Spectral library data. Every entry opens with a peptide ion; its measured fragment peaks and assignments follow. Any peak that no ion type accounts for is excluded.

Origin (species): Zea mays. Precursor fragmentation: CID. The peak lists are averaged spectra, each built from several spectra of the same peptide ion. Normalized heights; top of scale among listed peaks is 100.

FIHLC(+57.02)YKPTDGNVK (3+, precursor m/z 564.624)
```text
  271.140=12 internal GNV
  308.635=20 y6-NH3++
  411.175=20 internal HLC(+57.02)
  417.230=21 y4
  532.269=24 y5
  580.773=11 b9++
  584.255=11 internal PTDGNV
  633.312=32 y6
  666.810=11 b11++
  671.321=12 b5
  713.339=15 y7-NH3
  715.319=31 b12-NH3++
  716.355=60 y12++
  730.363=100 y7
  731.377=23 y7 M+1
  806.391=13 a6
  834.385=33 b6
  858.467=12 y8
  962.482=21 b7
  963.470=16 b7 M+1
```
Confidence: near certain, 99%

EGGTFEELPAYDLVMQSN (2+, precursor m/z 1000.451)
```text
  330.136=15 y3-H2O
  348.145=36 y3
  447.182=17 internal PAYD
  461.175=16 y4-H2O
  479.186=64 y4
  492.206=16 b5
  578.249=18 y5
  621.243=18 b6
  659.332=29 internal PAYDLV
  674.311=17 y6-NH3
  732.271=18 b7-H2O
  750.283=29 b7
  806.361=31 y7
  835.370=40 a8
  845.355=41 b8-H2O
  863.362=100 b8
  1137.511=81 y10
  1309.534=19 b12
```
Confidence: near certain, 99%